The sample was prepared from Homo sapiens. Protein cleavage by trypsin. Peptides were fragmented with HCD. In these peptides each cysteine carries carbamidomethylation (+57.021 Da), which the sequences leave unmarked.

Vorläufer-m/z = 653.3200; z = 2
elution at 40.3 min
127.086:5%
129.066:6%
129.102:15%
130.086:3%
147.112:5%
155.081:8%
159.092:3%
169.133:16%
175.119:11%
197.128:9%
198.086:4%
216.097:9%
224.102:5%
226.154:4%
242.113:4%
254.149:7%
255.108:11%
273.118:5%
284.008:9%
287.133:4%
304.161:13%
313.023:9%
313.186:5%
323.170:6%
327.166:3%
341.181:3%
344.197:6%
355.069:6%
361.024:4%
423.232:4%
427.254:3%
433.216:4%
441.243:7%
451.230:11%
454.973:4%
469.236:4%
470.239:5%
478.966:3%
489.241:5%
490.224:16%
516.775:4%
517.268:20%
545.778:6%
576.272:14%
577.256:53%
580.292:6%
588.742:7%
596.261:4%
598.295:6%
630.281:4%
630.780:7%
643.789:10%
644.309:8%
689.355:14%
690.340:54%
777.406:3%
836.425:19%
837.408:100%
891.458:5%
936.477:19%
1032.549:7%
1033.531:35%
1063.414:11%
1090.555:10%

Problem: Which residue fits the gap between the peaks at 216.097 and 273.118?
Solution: They sit 57.021 apart, and that matches glycine (G) (residue mass 57.021).

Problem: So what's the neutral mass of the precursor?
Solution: It comes to 1304.625 Da, via (m/z − 1.00728) × 2.

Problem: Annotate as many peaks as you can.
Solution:
ion	m/z
y(1) +R	175.119
y(2) +E	304.161
y(4) +GQ(+0.98)	490.224
y(5) +S	577.256
y(6) +L	690.340
y(7) +F	837.408
y(8) +V	936.477
y(9) +P	1033.531
y(9)(2+)	517.268
y(10) +G	1090.555
y(10)(2+)	545.778
b(2) +AG	129.066
b(3) +S	216.097
b(4) +G	273.118
b(6) +PV	469.236
y(2)-17	287.133
y(11)-18(2+)	580.292
b(3)-18	198.086
b(4)-18	255.108
b(6)-18	451.230
b(7)-18	598.295
a(6)	441.243
internal GP-28	127.086
internal GP	155.081
internal PV-28	169.133
internal PV	197.128
internal SGP-18	224.102
internal SGP	242.113
internal GPV	254.149
internal SGPV	341.181
internal PVF	344.197

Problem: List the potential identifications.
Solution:
1) AGSGPVFLSGQ(+0.98)ER (probable)

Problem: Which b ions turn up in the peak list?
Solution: b2, b3, b4 and b6.

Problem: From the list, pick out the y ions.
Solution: y1, y2, y4, y5, y6, y7, y8, y9 and y10.

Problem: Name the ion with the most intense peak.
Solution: That's y(7) at m/z 837.408, in other words the last 7 residues (FLSGQER), charge 1+.